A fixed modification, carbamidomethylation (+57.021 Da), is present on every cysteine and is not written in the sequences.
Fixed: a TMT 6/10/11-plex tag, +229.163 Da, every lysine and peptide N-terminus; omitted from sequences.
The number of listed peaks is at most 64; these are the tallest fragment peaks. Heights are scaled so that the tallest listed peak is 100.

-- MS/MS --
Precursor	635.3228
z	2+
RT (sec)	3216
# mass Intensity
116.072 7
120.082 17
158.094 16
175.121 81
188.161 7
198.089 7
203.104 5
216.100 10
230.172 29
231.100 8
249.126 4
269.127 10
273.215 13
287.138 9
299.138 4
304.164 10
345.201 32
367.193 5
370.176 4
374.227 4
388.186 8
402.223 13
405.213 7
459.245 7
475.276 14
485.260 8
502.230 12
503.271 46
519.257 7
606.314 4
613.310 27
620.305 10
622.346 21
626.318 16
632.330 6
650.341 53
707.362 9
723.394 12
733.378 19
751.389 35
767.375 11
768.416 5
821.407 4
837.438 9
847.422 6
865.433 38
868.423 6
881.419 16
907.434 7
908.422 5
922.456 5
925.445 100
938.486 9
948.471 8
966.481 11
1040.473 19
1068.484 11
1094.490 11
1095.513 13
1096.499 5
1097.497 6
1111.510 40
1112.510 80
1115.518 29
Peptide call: DGTFTNTER
Est. probability: 0.99
Elemental formula: C50[13C]4H85N14[15N]O20; Monoisotopic mass: 1268.6200 Da; Intensity explained: 68%; Backbone bonds with an ion: 8 of 8; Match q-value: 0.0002; From protein: Formate dehydrogenase, alpha subunit (Dhaf_1398, B8FNS9); Residues: 664-672; Organism: Desulfitobacterium hafniense; Residues the ladder does not order: none
Annotation:
m/z 120.082: imm. F
m/z 158.094: y1-17
m/z 175.121: y1
m/z 198.089: int TN-18
m/z 203.104: int TE-28
m/z 216.100: int TN
m/z 230.172: intact tag
m/z 231.100: int TE
m/z 249.126: int TF
m/z 287.138: y2-17
m/z 304.164: y2
m/z 345.201: b1
m/z 374.227: a2
m/z 388.186: y3-17
m/z 402.223: b2
m/z 405.213: y3
m/z 475.276: a3
m/z 485.260: b3-18
m/z 502.230: y4-17
m/z 503.271: b3
m/z 519.257: y4
m/z 620.305: y5
m/z 622.346: a4
m/z 626.318: precursor-18^2+
m/z 632.330: b4-18
m/z 650.341: b4
m/z 723.394: a5
m/z 733.378: b5-18
m/z 751.389: b5
m/z 767.375: y6
m/z 837.438: a6
m/z 847.422: b6-18
m/z 865.433: b6
m/z 868.423: y7
m/z 907.434: y8-18
m/z 908.422: y8-17
m/z 925.445: y8
m/z 938.486: a7
m/z 948.471: b7-18
m/z 966.481: b7

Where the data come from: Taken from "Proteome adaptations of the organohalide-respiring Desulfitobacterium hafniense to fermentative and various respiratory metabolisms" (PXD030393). The sample material stems from Desulfitobacterium hafniense DCB-2. Sample conditions: strain: DCB-2; material: cells; extract: OFF-Gel peptide fraction; fraction: 01. Digestion was done with trypsin. Instrument: Orbitrap Fusion Lumos, HCD.